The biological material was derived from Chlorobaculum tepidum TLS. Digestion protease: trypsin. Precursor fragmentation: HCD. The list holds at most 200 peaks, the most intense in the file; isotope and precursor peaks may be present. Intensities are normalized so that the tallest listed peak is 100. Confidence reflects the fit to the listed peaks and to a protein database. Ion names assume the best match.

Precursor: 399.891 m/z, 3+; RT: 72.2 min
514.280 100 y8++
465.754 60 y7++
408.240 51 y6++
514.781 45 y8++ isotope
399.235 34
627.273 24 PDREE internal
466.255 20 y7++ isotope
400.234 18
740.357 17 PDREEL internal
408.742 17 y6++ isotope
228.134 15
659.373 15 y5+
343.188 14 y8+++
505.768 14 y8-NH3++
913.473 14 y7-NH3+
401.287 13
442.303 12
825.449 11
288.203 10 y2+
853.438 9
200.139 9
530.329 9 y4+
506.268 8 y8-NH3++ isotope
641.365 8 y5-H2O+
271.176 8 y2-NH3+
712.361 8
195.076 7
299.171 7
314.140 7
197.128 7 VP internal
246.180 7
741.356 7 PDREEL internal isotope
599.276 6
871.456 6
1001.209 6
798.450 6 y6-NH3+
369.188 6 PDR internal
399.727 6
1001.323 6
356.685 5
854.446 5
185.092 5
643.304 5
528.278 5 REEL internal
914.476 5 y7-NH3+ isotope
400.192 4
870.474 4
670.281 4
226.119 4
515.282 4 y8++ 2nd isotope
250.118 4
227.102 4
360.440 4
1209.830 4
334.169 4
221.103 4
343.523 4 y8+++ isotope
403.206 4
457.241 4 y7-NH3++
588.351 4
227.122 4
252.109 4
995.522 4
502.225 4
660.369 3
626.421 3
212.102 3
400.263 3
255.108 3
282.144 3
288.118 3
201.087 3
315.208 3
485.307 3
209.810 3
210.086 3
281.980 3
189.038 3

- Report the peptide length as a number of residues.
  A total of 10 residues.

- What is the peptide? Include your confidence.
    AVPDREELLR - very high, 99%